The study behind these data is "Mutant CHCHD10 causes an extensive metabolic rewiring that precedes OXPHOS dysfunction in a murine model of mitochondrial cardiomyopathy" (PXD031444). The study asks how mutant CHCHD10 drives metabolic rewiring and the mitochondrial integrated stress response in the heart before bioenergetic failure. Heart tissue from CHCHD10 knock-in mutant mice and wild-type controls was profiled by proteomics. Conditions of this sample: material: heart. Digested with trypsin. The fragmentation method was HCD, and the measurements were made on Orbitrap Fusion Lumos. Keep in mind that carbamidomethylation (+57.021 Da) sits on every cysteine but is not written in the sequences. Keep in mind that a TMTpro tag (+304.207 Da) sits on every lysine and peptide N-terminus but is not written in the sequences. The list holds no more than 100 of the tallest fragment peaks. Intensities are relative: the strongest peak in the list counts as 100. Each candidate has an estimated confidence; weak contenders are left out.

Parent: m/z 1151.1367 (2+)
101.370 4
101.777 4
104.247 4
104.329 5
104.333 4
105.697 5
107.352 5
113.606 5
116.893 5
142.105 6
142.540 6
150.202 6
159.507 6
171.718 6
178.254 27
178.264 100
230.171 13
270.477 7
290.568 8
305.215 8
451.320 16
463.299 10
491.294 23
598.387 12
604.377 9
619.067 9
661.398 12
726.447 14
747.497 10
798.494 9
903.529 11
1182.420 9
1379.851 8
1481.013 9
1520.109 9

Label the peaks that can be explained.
{"451.32": "y(1) +K", "598.39": "y(2) +F", "726.45": "y(3) +Q", "491.29": "b(1) +W", "604.38": "b(2) +L", "661.40": "b(3) +G", "903.53": "b(5) +LE", "463.30": "a(1)", "305.22": "tag ion"}

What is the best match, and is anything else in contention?
1. WLGLEEACQLAQFK, probability 99%